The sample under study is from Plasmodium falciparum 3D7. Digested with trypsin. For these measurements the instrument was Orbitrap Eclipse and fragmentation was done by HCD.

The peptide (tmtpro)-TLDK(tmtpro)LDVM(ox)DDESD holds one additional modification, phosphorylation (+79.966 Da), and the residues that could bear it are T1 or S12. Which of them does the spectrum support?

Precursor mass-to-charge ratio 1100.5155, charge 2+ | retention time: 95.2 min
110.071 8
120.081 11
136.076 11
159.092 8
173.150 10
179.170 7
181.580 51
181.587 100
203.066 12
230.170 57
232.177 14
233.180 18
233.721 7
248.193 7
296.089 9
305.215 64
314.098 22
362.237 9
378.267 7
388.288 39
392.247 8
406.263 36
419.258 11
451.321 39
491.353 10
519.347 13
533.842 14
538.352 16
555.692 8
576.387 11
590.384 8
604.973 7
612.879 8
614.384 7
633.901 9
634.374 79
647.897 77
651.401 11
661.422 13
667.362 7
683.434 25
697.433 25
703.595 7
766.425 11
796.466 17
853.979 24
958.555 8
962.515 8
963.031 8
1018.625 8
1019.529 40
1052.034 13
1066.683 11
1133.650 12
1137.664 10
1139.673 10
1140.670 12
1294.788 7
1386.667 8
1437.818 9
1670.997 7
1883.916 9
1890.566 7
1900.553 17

The modification is placed on S12, which gives (tmtpro)-TLDK(tmtpro)LDVM(ox)DDES(ph)D. Evidence: b1 at 406.263, b3 at 634.374 and b6++ at 647.897. Fits S12. Does not fit T1.

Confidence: very high, 99%
Fragment assignments: 203.066 y2-H3PO4, 305.215 tag ion, 378.267 a1, 406.263 b1, 491.353 a2, 519.347 b2, 634.374 b3, 647.897 b6++, 661.422 internal LDK(tmtpro), 697.433 b7++, 1066.683 b4, 1294.788 b6